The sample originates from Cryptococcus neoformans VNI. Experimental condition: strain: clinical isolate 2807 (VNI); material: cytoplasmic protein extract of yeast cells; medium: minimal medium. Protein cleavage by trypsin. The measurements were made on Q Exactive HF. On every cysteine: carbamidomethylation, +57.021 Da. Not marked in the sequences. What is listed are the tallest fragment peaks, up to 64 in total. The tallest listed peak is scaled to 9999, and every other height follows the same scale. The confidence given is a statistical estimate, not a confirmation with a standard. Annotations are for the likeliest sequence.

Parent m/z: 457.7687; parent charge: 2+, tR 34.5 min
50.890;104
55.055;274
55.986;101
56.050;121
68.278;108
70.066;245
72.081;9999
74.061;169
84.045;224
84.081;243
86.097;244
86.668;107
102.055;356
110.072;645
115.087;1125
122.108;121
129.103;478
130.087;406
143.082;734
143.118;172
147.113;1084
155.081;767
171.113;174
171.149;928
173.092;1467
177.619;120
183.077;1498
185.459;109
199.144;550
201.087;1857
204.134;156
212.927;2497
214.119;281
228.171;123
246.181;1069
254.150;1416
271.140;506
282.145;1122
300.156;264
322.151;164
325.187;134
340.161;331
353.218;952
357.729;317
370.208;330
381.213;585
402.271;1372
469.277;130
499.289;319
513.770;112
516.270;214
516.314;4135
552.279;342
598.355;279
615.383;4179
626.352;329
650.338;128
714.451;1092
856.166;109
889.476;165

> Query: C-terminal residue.
That is lysine (K).

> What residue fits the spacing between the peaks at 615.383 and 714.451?
They sit 99.068 apart, and that matches valine (V) (residue mass 99.068).

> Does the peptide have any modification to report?
No reportable modification.

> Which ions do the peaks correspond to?
72.081 is V immonium, 84.045 is E-H2O immonium, 84.081 is K-NH3 immonium, 102.055 is a1, 129.103 is y1-H2O, 130.087 is y1-NH3, 143.118 is int. AV-CO, 147.113 is y1, 171.113 is int. AV, 171.149 is int. VV-CO, 173.092 is a2, 183.077 is b2-H2O, 199.144 is int. VV, 201.087 is b2, 214.119 is int. VN, 228.171 is y2-H2O, 246.181 is y2, 271.140 is int. VNG, 282.145 is b3-H2O, 300.156 is b3, 357.729 is y7²⁺, 370.208 is int. VVNG, 381.213 is b4-H2O, 402.271 is y4, 499.289 is y5-NH3, 516.314 is y5, 552.279 is b6-H2O, 598.355 is y6-NH3, 615.383 is y6, 714.451 is y7

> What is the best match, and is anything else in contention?
EAVVNGVVK - near certain, 99%